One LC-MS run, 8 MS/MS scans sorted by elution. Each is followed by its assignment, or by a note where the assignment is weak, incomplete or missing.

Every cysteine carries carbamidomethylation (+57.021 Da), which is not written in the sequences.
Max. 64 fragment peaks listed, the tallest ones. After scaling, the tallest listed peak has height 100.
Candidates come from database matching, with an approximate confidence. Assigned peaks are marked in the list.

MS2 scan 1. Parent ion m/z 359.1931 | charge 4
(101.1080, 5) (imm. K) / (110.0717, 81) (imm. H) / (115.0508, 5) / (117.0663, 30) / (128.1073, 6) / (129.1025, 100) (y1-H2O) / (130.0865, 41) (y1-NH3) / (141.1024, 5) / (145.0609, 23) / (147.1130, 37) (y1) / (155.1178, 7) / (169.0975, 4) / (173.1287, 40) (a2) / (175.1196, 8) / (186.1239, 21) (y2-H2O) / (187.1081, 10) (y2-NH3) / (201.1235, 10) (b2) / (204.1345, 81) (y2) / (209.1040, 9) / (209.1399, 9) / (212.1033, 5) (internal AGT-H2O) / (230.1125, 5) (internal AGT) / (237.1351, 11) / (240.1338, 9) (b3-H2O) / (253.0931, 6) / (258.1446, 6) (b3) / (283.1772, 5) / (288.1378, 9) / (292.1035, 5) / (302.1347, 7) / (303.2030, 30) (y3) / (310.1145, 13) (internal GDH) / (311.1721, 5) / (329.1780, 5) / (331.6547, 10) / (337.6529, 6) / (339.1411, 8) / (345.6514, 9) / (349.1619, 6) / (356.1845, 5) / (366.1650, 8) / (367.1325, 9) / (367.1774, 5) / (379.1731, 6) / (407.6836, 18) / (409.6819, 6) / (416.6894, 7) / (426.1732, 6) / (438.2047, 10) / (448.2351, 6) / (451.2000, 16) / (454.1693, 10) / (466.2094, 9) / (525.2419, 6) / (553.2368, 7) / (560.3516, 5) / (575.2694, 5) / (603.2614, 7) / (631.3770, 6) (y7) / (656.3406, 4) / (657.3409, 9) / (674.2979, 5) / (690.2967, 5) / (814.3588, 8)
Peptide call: LSGGDHVHAGTVVGK (confidence 90%)
Formula: C61H100N20O20 | Source protein: Ribulose bisphosphate carboxylase large chain (rbcL, P27066) | Observed mass: 1432.743 Da

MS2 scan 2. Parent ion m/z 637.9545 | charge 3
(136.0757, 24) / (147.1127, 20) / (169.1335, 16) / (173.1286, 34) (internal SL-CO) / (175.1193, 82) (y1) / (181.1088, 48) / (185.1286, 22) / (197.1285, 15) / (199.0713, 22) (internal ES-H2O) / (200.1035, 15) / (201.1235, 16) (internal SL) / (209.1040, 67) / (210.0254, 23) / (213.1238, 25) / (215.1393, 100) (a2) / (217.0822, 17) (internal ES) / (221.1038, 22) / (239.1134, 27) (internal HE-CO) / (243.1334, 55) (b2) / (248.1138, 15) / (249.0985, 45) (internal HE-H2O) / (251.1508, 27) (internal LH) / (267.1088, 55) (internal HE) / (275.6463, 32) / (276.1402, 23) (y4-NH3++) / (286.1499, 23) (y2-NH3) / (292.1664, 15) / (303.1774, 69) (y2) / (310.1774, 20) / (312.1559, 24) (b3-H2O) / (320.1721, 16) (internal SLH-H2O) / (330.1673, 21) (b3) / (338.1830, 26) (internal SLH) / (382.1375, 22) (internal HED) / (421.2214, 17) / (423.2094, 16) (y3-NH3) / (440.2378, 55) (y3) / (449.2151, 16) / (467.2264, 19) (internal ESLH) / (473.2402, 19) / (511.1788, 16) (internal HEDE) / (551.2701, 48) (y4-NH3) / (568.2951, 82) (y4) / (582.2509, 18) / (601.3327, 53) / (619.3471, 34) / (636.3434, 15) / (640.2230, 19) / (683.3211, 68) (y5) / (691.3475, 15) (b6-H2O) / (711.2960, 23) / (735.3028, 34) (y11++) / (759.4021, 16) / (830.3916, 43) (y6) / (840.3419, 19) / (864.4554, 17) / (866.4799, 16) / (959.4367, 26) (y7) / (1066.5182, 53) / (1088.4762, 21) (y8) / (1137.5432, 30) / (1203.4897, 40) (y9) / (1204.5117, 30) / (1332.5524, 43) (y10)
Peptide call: IESLHEDEEFDQHQR (confidence 99%)
Formula: C80H118N24O31 | Observed mass: 1910.842 Da

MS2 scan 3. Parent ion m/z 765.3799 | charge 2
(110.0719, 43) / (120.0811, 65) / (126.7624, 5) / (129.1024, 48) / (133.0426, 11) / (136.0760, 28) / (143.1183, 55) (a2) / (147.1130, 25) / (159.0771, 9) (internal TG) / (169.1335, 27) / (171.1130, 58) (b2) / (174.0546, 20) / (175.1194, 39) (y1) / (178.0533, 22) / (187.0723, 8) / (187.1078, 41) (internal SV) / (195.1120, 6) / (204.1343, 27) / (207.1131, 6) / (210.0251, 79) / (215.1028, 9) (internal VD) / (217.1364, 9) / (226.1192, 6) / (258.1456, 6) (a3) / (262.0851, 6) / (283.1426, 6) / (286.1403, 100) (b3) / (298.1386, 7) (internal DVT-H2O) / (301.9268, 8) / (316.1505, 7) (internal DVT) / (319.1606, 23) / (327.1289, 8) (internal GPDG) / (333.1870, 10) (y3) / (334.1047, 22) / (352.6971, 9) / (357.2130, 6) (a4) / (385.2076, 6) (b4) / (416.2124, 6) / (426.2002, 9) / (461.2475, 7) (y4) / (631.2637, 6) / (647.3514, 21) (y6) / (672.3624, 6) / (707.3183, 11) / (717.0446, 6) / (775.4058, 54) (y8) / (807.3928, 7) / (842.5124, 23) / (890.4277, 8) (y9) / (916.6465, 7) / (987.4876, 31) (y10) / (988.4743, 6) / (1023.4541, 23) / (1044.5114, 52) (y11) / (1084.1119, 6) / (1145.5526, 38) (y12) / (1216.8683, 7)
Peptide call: AVDVTGPDGASVQGTR (confidence 99%)
Formula: C62H104N20O25 | Observed mass: 1528.745 Da

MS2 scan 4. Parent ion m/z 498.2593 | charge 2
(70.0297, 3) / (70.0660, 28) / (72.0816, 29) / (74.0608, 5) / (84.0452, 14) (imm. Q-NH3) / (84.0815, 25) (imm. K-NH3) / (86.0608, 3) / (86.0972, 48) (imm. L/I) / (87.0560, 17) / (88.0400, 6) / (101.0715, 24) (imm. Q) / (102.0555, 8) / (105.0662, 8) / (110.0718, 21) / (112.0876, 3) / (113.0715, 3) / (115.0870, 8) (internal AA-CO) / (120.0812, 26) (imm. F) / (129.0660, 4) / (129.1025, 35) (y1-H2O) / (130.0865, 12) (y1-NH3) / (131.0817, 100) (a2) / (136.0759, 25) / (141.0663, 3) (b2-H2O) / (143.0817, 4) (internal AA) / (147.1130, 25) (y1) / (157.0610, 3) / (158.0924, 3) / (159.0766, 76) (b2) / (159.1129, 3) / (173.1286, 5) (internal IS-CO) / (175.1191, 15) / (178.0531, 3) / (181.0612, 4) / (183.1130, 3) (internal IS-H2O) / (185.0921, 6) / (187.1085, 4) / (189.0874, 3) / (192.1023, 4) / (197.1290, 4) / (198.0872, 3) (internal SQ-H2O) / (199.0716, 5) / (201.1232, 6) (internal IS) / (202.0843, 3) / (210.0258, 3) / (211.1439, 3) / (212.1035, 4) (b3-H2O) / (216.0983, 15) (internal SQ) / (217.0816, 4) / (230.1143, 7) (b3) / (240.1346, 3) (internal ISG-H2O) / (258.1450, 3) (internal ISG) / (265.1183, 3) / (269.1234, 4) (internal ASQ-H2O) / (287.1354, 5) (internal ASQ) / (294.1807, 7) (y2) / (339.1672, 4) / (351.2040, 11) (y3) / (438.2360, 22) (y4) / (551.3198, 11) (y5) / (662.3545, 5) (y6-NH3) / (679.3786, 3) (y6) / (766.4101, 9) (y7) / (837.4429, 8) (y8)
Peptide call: SAASQISGFK (confidence 90%)
Formula: C43H70N12O15 | Source protein: Non-specific lipid-transfer protein (LOC100306510, I1J7P1) | Observed mass: 994.504 Da

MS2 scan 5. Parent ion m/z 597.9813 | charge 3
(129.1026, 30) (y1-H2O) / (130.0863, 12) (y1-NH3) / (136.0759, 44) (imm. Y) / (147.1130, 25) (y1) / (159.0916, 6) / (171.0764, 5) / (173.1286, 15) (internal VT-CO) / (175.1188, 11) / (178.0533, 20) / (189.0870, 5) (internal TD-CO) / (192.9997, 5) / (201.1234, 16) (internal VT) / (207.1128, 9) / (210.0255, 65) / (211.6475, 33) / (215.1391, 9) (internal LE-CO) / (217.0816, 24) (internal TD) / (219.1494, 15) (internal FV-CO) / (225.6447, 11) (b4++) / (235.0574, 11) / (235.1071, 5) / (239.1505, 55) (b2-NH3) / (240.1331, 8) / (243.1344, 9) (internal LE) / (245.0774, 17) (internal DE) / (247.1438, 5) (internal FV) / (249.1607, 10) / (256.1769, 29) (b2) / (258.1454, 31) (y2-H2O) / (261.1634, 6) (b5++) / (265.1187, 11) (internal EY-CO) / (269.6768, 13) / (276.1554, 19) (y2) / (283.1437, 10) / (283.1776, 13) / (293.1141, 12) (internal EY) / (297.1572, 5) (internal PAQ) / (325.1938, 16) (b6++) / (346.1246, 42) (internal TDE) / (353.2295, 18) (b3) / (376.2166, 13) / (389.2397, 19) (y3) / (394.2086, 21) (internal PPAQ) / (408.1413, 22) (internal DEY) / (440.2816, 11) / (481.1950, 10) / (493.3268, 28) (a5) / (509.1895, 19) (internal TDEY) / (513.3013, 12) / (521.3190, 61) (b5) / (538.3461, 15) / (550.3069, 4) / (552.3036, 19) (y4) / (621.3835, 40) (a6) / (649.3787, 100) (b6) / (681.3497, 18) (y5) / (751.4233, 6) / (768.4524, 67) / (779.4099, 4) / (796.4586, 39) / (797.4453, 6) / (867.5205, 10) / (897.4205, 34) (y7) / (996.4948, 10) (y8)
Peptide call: VRPPAQFVTDEYLEK (confidence 99%)
Formula: C82H126N20O25 | Observed mass: 1790.922 Da

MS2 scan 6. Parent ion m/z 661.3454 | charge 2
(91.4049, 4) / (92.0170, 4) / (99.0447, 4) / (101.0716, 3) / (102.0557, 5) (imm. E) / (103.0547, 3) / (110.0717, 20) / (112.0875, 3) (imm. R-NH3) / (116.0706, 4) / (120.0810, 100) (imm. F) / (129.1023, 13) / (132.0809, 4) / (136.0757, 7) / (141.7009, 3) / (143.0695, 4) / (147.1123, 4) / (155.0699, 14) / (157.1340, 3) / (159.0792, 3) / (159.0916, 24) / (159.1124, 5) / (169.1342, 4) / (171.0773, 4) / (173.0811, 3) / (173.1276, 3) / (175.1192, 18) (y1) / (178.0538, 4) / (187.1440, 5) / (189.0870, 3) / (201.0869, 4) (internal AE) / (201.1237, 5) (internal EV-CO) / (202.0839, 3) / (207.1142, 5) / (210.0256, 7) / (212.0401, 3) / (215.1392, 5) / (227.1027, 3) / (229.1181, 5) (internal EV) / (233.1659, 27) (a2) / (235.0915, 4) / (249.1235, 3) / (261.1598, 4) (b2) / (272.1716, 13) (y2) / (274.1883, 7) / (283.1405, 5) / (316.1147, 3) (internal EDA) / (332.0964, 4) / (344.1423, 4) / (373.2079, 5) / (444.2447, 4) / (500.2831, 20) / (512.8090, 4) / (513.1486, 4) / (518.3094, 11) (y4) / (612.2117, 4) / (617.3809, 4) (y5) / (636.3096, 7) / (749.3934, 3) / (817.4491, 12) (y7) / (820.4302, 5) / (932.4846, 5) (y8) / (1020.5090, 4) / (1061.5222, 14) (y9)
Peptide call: IFEDAEVFVPR (confidence 99%)
Formula: C62H92N14O18 | Source protein: Allene oxide synthase, chloroplastic-like (CYP74A1, I1KKQ1) | Observed mass: 1320.676 Da

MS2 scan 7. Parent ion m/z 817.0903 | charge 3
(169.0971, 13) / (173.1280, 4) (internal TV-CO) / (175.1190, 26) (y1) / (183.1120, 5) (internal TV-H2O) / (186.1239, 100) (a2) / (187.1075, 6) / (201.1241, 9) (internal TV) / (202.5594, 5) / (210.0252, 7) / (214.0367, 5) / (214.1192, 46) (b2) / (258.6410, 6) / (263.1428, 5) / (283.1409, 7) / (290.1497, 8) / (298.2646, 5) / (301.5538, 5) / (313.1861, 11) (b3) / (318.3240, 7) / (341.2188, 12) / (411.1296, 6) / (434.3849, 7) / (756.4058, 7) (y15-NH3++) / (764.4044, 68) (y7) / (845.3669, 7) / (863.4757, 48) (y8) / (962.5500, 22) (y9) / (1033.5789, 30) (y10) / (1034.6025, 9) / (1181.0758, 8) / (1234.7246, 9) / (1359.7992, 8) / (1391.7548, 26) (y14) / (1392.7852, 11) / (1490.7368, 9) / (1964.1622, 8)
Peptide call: NVVDGSTTFHSATVAVVGSNFLAR (confidence 90%)
Formula: C107H169N31O35 | Source protein: pectinesterase (GLYMA_07G046000, K7KZN7) | Observed mass: 2448.249 Da

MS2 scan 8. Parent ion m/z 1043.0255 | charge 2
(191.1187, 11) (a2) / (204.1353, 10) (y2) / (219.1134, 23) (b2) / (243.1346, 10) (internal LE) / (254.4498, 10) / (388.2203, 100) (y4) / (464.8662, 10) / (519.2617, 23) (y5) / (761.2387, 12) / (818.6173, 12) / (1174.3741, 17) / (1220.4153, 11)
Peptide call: AFLEFAEASGYPIAVMPSGK (confidence 60%) or something unlisted (confidence 40%)
Observed mass: 2084.036 Da

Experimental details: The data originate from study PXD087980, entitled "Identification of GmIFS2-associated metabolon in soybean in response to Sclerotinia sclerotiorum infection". The sample derives from Glycine max. Enzymatic digestion was performed using trypsin. The instrument was Q Exactive.